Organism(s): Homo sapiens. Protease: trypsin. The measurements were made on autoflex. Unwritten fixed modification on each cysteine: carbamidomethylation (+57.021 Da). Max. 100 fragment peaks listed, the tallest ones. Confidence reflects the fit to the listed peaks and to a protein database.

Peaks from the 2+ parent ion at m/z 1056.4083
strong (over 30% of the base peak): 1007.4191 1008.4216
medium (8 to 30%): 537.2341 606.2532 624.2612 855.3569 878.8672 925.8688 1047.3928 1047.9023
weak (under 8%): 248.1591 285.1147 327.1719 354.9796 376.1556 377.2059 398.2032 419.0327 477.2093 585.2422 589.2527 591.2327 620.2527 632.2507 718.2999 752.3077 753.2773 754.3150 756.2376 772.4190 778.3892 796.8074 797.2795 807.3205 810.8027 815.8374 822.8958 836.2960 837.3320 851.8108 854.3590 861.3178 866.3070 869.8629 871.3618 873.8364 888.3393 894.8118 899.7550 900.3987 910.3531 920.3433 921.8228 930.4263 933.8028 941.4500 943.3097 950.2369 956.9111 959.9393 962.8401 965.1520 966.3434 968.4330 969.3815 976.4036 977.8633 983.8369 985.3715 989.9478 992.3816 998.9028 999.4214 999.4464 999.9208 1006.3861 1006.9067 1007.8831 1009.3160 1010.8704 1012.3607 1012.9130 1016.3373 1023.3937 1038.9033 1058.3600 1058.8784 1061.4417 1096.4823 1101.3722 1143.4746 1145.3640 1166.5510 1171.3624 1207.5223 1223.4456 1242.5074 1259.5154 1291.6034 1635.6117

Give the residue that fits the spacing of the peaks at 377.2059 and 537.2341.
The gap amounts to 160.0282; the matching residue is cysteine (C) with carbamidomethylation at residue mass 160.0306.

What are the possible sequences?
TCSKES(+79.97)NEELTESCETK
Conf.: 0.99

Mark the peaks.
1007.4191 parent-H3PO4++; 624.2612 y5; 1047.9023 parent-NH3++; 537.2341 y4; 925.8688 y15++; 606.2532 b5; 1047.3928 parent-H2O++; 873.8364 y14-NH3++; 1096.4823 y9; 854.3590 y7; 377.2059 y3; 1016.3373 b8; 956.9111 y16-H3PO4++; 1145.3640 b9; 837.3320 y7-NH3; 248.1591 y2; 477.2093 b4; 756.2376 b6-NH3; 1635.6117 y13; 1207.5223 y10-H2O

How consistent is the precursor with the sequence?
m/z calculated: 1056.4109. Resulting error: -2.4 ppm.

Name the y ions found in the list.
y2, y3, y4, y5, y7, y9, y13 and y15.